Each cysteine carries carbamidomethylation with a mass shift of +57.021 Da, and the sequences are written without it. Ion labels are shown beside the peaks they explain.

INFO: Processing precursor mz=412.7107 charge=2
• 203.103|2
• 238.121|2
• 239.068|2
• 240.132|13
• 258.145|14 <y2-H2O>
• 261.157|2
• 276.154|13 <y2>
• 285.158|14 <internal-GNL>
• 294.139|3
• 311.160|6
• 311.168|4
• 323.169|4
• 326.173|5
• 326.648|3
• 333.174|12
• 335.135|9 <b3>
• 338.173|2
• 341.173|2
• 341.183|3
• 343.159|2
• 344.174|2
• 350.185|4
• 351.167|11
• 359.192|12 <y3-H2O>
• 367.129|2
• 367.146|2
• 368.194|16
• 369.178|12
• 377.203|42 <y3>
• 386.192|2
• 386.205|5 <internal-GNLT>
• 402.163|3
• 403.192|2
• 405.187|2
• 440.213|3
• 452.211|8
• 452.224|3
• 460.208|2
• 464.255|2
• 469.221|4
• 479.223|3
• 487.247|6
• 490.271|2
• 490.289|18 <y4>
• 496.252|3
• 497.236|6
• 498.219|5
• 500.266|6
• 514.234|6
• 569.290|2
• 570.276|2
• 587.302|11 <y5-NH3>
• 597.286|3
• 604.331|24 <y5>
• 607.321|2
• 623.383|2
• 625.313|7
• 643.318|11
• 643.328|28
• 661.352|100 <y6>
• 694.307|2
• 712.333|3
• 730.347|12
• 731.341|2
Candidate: YGNLTEK, 99%
Formula: C36H57N9O13; Matched intensity: 50%; Source protein: Small ribosomal subunit protein uS4 (rpsD, B8H053); Organism: Caulobacter vibrioides; Neutral mass: 823.407 Da; Peptide ends: one end was not made by the enzyme; Residues whose order the peaks leave open: E6-K7

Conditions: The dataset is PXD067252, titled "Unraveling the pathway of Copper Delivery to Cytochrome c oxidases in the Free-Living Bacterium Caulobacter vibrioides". Origin (species): Caulobacter vibrioides NA1000. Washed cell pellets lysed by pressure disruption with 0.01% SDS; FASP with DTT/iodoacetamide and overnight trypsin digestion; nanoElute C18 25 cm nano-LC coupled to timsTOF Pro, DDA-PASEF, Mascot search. The peptides come from proteins digested with trypsin. The experiment used timsTOF Pro as its mass spectrometer.